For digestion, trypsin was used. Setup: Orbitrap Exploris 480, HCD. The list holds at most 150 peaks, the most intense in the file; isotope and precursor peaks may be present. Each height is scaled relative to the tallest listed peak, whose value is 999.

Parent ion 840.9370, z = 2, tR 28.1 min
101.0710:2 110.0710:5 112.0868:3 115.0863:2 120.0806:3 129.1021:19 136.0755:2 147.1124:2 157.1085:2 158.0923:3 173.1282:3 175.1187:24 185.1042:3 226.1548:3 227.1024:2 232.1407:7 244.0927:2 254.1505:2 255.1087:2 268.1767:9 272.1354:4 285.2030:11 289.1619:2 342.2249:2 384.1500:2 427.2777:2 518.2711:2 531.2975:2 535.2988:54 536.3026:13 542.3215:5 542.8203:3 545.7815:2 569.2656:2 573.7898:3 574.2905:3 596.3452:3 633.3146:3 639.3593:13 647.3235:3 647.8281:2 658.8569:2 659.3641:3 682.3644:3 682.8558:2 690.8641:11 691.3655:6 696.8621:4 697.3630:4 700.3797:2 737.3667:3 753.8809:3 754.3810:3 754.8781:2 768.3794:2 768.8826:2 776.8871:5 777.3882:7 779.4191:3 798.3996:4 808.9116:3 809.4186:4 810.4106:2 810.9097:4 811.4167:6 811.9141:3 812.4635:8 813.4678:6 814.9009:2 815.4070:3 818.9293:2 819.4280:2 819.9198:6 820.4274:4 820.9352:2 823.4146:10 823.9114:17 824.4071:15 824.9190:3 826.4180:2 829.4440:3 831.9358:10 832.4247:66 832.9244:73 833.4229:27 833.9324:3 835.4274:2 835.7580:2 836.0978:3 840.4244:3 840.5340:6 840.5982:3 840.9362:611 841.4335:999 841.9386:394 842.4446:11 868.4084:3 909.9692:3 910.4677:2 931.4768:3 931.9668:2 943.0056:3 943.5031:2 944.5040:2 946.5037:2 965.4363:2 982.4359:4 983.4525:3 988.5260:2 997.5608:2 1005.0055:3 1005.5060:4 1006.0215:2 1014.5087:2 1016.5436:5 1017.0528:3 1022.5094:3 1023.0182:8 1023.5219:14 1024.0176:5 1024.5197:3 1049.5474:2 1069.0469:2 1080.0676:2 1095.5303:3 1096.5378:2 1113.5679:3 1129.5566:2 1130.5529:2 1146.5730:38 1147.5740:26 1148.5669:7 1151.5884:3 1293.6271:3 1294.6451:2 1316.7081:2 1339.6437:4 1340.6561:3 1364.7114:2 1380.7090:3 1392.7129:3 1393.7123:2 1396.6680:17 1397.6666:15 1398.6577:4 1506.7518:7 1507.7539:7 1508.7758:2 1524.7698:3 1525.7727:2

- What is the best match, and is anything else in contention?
  KRGPFLNMSDFVNR
Confidence: confident

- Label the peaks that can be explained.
  175.12 [y1]; 289.16 [y2]; 535.30 [y4]; 982.44 [y8]; 1095.53 [y9]; 1339.64 [y11]; 1396.67 [y12]; 776.89 [y13^2+]; 285.20 [b2]; 342.22 [b3]; 1146.57 [b10]; 573.79 [b10^2+]; 647.32 [b11^2+]; 1392.71 [b12]; 696.86 [b12^2+]; 1506.75 [b13]; 753.88 [b13^2+]; 157.11 [y1-H2O]; 158.09 [y1-NH3]; 272.14 [y2-NH3]; 518.27 [y4-NH3]; 768.38 [y13-NH3^2+]; 268.18 [b2-NH3]; 1364.71 [a12]; 831.94 [prec-H2O^2+]; 832.42 [prec-NH3^2+]; 840.94 [prec^2+]; 112.09 [immonium R-NH3]; 120.08 [immonium F]; 536.30 [y4 isotope]; 574.29 [b10^2+ isotope]; 647.83 [b11^2+ isotope]; 697.36 [b12^2+ isotope]; 754.38 [b13^2+ isotope]; 754.88 [b13^2+ 2nd isotope]; 768.88 [y13-NH3^2+ isotope]; 777.39 [y13^2+ isotope]; 832.92 [prec-NH3^2+ isotope]; 833.42 [prec-NH3^2+ 2nd isotope]; 841.43 [prec^2+ isotope]; 841.94 [prec^2+ 2nd isotope]; 842.44 [prec^2+ 3rd isotope]; 1096.54 [y9 isotope]; 1147.57 [b10 isotope]; 1340.66 [y11 isotope]; 1393.71 [b12 isotope]; 1397.67 [y12 isotope]; 1507.75 [b13 isotope]